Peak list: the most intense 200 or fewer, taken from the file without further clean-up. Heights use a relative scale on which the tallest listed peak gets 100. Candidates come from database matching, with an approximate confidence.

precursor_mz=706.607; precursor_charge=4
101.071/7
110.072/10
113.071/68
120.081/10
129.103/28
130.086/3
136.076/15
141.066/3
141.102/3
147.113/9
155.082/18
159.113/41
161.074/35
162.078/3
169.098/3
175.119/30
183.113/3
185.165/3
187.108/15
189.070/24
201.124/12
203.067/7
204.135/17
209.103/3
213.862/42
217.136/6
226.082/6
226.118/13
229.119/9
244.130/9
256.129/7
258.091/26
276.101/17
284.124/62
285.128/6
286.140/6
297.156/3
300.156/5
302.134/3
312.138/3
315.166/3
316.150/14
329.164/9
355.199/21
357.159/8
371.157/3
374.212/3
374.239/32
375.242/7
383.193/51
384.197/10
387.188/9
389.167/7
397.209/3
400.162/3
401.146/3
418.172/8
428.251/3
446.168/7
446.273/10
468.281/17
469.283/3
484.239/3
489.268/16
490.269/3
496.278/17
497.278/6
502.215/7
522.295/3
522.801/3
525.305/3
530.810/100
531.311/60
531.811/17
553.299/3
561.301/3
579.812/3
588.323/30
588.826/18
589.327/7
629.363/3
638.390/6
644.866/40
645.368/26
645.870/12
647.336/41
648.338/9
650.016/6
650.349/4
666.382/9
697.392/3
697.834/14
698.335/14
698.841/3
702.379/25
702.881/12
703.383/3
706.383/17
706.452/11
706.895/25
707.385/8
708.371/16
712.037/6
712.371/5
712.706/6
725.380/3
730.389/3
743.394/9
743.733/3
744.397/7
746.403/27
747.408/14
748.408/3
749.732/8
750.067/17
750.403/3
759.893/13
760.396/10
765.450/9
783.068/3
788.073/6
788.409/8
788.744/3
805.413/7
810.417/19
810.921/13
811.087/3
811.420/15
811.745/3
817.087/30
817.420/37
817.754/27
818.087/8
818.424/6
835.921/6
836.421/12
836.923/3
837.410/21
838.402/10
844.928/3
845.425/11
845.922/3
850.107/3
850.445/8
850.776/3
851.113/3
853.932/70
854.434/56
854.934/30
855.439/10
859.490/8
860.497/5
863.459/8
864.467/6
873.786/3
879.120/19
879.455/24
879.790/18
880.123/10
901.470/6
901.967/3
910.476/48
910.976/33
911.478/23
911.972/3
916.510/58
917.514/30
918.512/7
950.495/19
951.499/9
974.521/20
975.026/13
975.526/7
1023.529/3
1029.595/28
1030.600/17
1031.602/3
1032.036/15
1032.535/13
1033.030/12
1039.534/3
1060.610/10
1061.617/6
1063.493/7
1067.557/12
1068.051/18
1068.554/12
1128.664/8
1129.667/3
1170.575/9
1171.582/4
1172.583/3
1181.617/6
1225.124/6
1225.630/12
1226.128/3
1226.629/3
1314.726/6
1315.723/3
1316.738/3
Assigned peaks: imm H 110.072, a(2) 161.074, a(2) iso1 162.078, y(1) 175.119, b(2) 189.070, b(3)-H2O 258.091, b(3) 276.101, int(VSD-H2O) 284.124, int(VSD-H2O) iso1 285.128, int(DLA) 300.156, int(VSD) 302.134, int(ADK) 315.166, int(SDL) 316.150, b(4)-H2O 357.159, y(6)^2 374.212, int(SDLA) 387.188, int(SVSD) 389.167, int(LADK) 428.251, y(3) 468.281, y(3) iso1 469.283, y(4)-NH3 522.295, y(9)^2 530.810, y(9)^2 iso1 531.311, y(9)^2 iso2 531.811, y(10)-NH3^2 579.812, y(10)^2 588.323, y(10)^2 iso1 588.826, y(10)^2 iso2 589.327, y(11)^2 644.866, y(11)^2 iso1 645.368, y(11)^2 iso2 645.870, y(17)^3 650.016, y(17)^3 iso1 650.349, y(12)^2 702.379, y(12)^2 iso1 702.881, y(12)^2 iso2 703.383, y(19)^3 712.037, y(19)^3 iso1 712.371, y(19)^3 iso2 712.706, y(6)-NH3 730.389, y(20)^3 749.732, y(20)^3 iso1 750.067, y(20)^3 iso2 750.403, y(13)^2 759.893, y(13)^2 iso1 760.396, y(21)^3 788.073, y(21)^3 iso1 788.409, y(21)^3 iso2 788.744, y(14)^2 810.417, y(14)^2 iso1 810.921, y(14)^2 iso2 811.420, y(22)^3 817.087, y(22)^3 iso1 817.420, y(22)^3 iso2 817.754, y(22)^3 iso3 818.087, y(15)-H2O^2 844.928, y(15)-NH3^2 845.425, y(15)-NH3^2 iso1 845.922, y(23)^3 850.107, y(15)^2 853.932, y(15)^2 iso1 854.434, y(15)^2 iso2 854.934, y(15)^2 iso3 855.439, y(24)^3 879.120, y(24)^3 iso1 879.455, y(24)^3 iso2 879.790, y(24)^3 iso3 880.123, y(16)-H2O^2 901.470, y(16)-H2O^2 iso1 901.967, y(16)^2 910.476, y(16)^2 iso1 910.976, y(16)^2 iso2 911.478, y(16)^2 iso3 911.972, y(17)^2 974.521, y(17)^2 iso1 975.026, y(17)^2 iso2 975.526, y(18)-NH3^2 1023.529, y(18)^2 1032.036, y(18)^2 iso1 1032.535, y(18)^2 iso2 1033.030, y(9) 1060.610, y(9) iso1 1061.617, y(19)^2 1067.557, y(19)^2 iso1 1068.051, y(19)^2 iso2 1068.554, y(21)^2 1181.617, y(22)^2 1225.124, y(22)^2 iso1 1225.630, y(22)^2 iso2 1226.128, y(22)^2 iso3 1226.629
Peptide: GMSVSDLADKLSTDDLN(deam)SLIAHAHRR [99%]
Cleavages seen: 19 of 25; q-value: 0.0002; From protein: MICOS complex subunit MIC60 (IMMT, Q16891); Protein positions: 386-411; Species: Homo sapiens; Observed mass: 2822.399 Da

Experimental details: Monoclonal antibodies were used to immunoprecipitate their target proteins from cell culture extracts, maize or zebrafish tissue lysates. The specific bands, identified by comparison with a negative antibody control on SDS-PAGE and Western blot, were excised and analysed by LC-MS/MS to identify the antigen. Experimental condition: material: SDS-PAGE gel band of immunoprecipitate; treatment: immunoprecipitation with monoclonal antibody; extract: antibody pull-down, in-gel digest. Digestion protease: trypsin. Fragmentation type: HCD.